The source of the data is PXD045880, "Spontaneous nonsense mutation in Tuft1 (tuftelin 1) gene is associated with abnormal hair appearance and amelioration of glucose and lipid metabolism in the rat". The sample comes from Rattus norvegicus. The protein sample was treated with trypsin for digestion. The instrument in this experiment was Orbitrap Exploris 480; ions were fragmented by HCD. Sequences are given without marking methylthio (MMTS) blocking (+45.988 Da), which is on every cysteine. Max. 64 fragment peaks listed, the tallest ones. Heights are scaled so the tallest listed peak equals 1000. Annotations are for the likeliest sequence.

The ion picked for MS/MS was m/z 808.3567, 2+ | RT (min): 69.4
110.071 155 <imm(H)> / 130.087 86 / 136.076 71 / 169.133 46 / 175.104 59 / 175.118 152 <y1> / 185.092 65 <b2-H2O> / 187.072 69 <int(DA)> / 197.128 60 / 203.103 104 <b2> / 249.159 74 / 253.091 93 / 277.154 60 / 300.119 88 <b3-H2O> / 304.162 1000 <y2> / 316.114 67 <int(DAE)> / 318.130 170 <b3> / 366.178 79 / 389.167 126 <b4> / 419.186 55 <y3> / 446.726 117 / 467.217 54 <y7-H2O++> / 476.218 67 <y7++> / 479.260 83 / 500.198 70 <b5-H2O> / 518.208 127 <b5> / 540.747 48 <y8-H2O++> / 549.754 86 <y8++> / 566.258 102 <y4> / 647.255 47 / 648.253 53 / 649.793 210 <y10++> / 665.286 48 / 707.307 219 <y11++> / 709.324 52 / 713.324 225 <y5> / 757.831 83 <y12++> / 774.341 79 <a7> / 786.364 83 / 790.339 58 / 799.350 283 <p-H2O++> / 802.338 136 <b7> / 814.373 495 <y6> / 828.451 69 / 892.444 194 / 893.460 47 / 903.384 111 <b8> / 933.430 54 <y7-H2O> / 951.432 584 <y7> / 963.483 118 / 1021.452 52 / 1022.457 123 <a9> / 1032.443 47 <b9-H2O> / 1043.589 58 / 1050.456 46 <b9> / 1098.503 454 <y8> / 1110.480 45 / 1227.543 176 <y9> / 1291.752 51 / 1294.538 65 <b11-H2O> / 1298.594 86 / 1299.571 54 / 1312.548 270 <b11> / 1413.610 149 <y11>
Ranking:
#1 TTDAEFHTFFDER: 99%
Mods: none; Elemental formula: C72H98N18O25; Mass error: +2.3 ppm; Share of listed intensity explained: 77%; Bonds covered: 12 of 12; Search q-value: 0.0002; Protein's organism: Rattus norvegicus; Precursor neutral mass: 1614.699 Da; Order not shown by the fragments: none